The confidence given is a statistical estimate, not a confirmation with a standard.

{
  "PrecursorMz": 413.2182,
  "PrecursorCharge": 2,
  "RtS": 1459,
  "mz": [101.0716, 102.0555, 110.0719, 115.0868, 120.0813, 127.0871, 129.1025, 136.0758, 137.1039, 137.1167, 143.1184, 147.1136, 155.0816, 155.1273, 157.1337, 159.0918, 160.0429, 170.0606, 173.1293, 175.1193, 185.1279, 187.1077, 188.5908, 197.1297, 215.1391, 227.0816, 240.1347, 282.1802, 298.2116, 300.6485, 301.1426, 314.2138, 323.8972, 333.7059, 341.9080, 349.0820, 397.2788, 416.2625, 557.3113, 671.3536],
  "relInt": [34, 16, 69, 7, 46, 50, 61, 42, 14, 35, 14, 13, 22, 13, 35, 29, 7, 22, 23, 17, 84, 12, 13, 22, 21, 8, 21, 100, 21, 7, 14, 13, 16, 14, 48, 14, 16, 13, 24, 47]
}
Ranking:
1. GPNC(+57.02)VIR(+10.01) (prob. 99%)
Formula: C27[13C]6H58N8[15N]4O10S; Theoretical neutral mass: 824.4202 Da; Intensity explained: 24%; Bonds covered: 5 of 6; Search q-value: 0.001; Source protein: Structural maintenance of chromosomes flexible hinge domain-containing protein 1 (SMCHD1, A6NHR9); Position in protein: 880-886; Measured neutral mass: 824.422 Da
Matched peaks:
a2 127.0871
b2 155.0816
y1 185.1279
y2 298.2116
y3 397.2788
y4 557.3113
y5 671.3536

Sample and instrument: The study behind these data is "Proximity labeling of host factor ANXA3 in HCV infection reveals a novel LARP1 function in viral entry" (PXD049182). Sample details: organism: Homo sapiens; hepatitis C virus; strain: Huh7.5; material: cell lysate streptavidin pull-down; extract: biotinylated proteins, streptavidin enrichment, in-gel trypsin digest. The peptides come from proteins digested with trypsin. Measured on Q Exactive (HCD).